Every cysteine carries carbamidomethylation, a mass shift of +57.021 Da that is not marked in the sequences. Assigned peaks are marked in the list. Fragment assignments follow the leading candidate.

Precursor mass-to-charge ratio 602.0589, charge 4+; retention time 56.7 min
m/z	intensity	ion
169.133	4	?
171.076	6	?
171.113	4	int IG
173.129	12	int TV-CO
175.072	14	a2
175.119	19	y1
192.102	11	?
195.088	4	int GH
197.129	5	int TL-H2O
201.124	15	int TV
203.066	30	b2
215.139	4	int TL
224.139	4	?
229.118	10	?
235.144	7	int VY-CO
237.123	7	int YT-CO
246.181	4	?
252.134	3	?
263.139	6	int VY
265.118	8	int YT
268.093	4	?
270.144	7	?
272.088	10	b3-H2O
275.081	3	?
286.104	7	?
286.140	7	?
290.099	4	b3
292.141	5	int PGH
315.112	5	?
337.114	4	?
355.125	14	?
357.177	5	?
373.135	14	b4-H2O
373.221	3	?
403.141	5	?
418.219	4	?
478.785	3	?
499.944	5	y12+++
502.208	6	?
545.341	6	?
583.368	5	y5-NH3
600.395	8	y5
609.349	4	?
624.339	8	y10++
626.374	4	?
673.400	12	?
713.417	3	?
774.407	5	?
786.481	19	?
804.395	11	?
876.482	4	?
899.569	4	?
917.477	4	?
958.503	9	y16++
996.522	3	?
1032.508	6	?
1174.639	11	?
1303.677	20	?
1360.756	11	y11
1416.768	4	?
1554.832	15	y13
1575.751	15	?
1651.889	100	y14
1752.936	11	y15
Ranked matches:
#1 SDSTVYTPGHLCCTLIGIVRR - 99%
Modified residues: only the fixed ones | Formula: C102H169N31O32S2 | Theoretical neutral mass: 2404.1991 Da | Precursor mass error: +3.1 ppm | Bond coverage: 11 of 20 | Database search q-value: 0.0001 | Measured neutral mass: 2404.206 Da
Probably mixed in: CNQVGKPVICATQMLESMTTKPRPTR (5+, m/z 601.51): b2 275.08, y3 373.22, b3 403.14, b4 502.21, y5 626.37, y10 1174.64, y11 1303.68, y12 1416.77

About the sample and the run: Origin (species): Schistosoma mansoni. The sample: material: esophageal fragment; time: adult, 45 days after mouse infection. Digestion: trypsin.